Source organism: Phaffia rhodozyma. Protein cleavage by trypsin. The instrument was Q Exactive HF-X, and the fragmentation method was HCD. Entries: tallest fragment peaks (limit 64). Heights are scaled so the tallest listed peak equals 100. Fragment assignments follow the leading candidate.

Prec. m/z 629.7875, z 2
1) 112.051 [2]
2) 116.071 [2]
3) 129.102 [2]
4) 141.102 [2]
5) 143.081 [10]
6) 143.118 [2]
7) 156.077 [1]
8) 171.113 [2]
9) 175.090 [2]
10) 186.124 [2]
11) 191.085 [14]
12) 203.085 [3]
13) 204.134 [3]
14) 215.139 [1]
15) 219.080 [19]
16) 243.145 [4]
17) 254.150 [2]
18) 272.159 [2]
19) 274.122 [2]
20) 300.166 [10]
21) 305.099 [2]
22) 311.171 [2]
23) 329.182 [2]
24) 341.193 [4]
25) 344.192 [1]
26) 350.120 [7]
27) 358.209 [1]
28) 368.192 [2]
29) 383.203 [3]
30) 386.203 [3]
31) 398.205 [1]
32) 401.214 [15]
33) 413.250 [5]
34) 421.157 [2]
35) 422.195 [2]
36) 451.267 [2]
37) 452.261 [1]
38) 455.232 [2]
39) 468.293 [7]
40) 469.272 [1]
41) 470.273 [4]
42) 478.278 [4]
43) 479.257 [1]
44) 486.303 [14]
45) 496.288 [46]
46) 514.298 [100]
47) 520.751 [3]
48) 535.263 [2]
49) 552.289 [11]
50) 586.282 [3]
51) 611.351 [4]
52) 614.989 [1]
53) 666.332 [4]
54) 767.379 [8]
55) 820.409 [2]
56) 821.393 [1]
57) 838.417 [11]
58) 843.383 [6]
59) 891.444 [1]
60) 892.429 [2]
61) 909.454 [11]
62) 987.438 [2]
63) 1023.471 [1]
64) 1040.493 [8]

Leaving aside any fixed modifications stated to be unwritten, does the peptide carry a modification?
No reportable modification.

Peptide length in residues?
It contains 12 residues.

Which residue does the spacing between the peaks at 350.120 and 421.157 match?
The residue mass of alanine (A) is 71.037, which matches the gap of 71.037.

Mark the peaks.
y2+ = 204.134 | y3+ = 341.193 | y4+ = 455.232 | y5+ = 552.289 | y6+ = 666.332 | y7+ = 767.379 | y8+ = 838.417 | y9+ = 909.454 | y10+ = 1040.493 | y10++ = 520.751 | b2+ = 219.080 | b3+ = 350.120 | b4+ = 421.157 | y1-H2O+ = 129.102 | y2-H2O+ = 186.124 | y5-NH3+ = 535.263 | y8-H2O+ = 820.409 | y8-NH3+ = 821.393 | y9-H2O+ = 891.444 | y9-NH3+ = 892.429 | y10-NH3+ = 1023.471 | a2+ = 191.085 | int. MAA = 274.122

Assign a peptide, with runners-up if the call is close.
SMMAATNPNHGK
Certainty: very strong, 99%
Next best: none close

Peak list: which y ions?
y2, y3, y4, y5, y6, y7, y8, y9 and y10.

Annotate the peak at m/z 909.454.
m/z 909.454 = y9+; the last 9 residues (AATNPNHGK), charge 1+.